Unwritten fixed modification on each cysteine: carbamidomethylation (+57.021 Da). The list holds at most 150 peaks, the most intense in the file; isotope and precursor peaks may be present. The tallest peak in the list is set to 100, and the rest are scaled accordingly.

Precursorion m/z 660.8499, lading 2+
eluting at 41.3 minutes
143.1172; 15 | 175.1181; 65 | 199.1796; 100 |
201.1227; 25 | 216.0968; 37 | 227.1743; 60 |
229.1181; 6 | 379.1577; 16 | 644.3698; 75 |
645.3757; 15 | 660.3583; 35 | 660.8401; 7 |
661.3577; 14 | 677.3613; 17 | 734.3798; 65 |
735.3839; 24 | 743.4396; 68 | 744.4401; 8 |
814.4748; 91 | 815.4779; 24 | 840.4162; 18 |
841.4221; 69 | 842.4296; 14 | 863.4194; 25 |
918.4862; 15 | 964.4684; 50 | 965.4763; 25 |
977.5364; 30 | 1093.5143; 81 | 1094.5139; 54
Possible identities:
* GATNYAVGLAVQ(+0.98)R (95%)
Theoretical neutral mass: 1319.6834 Da
Mass error: +1.4 ppm
Matched intensity: 34%
Cleavages seen: 5 of 12
Fragment assignments:
175.1181: y1
379.1577: internal TNY
644.3698: y6
645.3757: y6 iso1
743.4396: y7
744.4401: y7 iso1
814.4748: y8
815.4779: y8 iso1
977.5364: y9

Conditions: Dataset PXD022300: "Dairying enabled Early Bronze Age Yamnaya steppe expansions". The enzyme used for digestion was trypsin. Tandem mass spectra were obtained on Q Exactive HF.